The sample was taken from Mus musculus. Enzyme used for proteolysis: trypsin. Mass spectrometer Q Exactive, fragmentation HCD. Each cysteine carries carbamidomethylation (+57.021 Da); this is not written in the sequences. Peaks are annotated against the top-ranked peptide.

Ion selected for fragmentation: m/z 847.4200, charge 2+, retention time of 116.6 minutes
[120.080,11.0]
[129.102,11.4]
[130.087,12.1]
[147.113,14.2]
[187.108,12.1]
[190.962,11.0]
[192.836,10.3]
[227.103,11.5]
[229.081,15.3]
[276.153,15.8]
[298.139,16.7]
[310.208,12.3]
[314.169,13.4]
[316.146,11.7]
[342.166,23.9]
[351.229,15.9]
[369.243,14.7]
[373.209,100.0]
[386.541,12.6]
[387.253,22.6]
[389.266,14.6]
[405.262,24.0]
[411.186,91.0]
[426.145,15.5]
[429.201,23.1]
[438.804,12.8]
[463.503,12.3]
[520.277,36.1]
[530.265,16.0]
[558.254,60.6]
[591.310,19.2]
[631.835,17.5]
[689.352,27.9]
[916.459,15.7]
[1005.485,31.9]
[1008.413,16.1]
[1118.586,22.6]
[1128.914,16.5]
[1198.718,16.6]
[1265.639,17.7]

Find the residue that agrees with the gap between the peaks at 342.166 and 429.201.
The spacing of 87.035 matches serine (S), whose residue mass is 87.032.

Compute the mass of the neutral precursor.
Take the m/z, subtract 1.00728, multiply what remains by 2, and you get 1692.825 Da.

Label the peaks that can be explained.
147.113	y1 +K
276.153	y2 +E
373.209	y3 +P
520.277	y4 +F
591.310	y5 +A
1005.485	y9
1118.586	y10 +I
1265.639	y11 +F
229.081	b2 +(+42.01)-AD
342.166	b3 +L
429.201	b4 +S
689.352	b6 +FI
129.102	y1-H2O
130.087	y1-NH3
411.186	b4-H2O
558.254	b5-H2O
314.169	a3
227.103	internal-PE
120.080	immonium F

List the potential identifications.
(+42.01)-ADLSFIEDAVAFPEK
Match confidence: confident, 99%
Alternative assignments: nothing close